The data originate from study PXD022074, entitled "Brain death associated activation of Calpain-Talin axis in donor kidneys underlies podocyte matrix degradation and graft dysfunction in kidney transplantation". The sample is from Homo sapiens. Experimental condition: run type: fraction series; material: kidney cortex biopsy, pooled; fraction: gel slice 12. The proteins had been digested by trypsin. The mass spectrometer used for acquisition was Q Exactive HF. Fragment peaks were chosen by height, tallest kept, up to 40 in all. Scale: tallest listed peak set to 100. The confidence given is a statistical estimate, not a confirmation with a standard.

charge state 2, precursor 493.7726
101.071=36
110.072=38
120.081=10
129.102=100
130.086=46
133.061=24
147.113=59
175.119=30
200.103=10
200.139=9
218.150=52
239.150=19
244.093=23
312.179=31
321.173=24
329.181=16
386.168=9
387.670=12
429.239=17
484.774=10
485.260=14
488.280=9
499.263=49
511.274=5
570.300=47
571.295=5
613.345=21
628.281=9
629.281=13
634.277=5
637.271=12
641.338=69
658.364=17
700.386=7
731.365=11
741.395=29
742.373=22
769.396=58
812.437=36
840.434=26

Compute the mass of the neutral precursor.
The m/z less the proton mass (1.00728), all multiplied by 2, is 985.531 Da.

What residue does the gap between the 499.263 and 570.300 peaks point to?
gap=71.037; residue=alanine (A); residue mass=71.037

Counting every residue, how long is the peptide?
Residues: 10.

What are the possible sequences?
VRGADAAQAK - high, 99%

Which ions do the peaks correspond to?
147.113 is y1, 218.150 is y2, 488.280 is y5, 731.365 is y8, 499.263 is b5, 570.300 is b6, 641.338 is b7, 321.173 is b7^2, 769.396 is b8, 840.434 is b9, 129.102 is y1-H2O, 130.086 is y1-NH3, 200.139 is y2-H2O, 329.181 is y3-NH3, 239.150 is b2-NH3, 613.345 is a7, 812.437 is a9, 485.260 is precursor-NH3^2, 200.103 is int AQ, 244.093 is int GAD, 386.168 is int DAAQ, 101.071 is imm. Q

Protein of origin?
Polypeptide N-acetylgalactosaminyltransferase 2 (GALNT2, Q10471), residues 209 to 218.